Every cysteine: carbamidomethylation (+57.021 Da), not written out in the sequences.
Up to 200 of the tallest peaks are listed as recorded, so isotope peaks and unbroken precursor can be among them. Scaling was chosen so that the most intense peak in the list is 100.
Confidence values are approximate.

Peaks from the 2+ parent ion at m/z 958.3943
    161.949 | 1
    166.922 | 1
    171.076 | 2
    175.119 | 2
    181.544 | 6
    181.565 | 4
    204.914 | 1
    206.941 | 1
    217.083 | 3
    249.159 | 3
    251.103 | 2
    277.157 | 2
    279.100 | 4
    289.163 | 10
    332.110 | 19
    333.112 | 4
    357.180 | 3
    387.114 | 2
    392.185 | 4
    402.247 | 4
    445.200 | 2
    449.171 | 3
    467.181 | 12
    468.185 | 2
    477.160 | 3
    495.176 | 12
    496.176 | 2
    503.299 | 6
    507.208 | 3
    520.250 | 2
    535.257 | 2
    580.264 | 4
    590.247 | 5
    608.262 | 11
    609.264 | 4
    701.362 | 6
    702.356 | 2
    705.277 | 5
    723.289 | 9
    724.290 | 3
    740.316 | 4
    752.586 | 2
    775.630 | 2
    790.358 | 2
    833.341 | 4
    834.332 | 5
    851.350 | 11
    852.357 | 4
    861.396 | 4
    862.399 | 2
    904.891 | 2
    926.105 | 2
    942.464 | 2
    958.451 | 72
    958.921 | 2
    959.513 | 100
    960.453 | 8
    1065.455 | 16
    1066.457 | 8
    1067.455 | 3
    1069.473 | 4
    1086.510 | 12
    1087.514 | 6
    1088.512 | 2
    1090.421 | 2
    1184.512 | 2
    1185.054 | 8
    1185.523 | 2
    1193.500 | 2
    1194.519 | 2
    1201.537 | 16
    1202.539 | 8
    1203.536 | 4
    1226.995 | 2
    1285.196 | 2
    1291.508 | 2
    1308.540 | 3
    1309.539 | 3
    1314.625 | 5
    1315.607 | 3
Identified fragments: 175.12 y1, 289.16 y2, 402.25 y3, 503.30 y4, 1065.46 y8, 1193.50 y9, 1308.54 y10, 217.08 b2, 332.11 b3, 495.18 b4, 608.26 b5, 723.29 b6, 851.35 b7, 1291.51 y10-NH3, 477.16 b4-H2O, 590.25 b5-H2O, 705.28 b6-H2O, 833.34 b7-H2O, 834.33 b7-NH3, 467.18 a4, 580.26 a5, 249.16 internal-YL-CO, 251.10 internal-DY-CO, 277.16 internal-YL, 279.10 internal-DY, 357.18 internal-LDQ, 392.19 internal-DYL, 507.21 internal-DDYL, 333.11 b3 M+1, 468.19 a4 M+1, 496.18 b4 M+1, 609.26 b5 M+1, 724.29 b6 M+1, 852.36 b7 M+1, 1066.46 y8 M+1, 1067.46 y8 M+2, 1309.54 y10 M+1
Proposed peptides:
#1 TDDYLDQP(ox)CCETINR - 0.70
#2 none of these - 0.30

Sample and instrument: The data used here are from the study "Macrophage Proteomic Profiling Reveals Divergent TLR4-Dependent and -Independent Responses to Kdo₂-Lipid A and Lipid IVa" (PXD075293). Taxonomy: Mus musculus. Recorded for this sample: strain: immortalized bone-marrow-derived macrophages (iBMDM); material: cells; genotype: wild type; treatment: Pam3CSK4 priming then transfected Kdo2-lipid A (double stimulation); time: 6 h priming then 24 h transfection. The digestion used trypsin. Run on LTQ Orbitrap Elite, fragmented with HCD.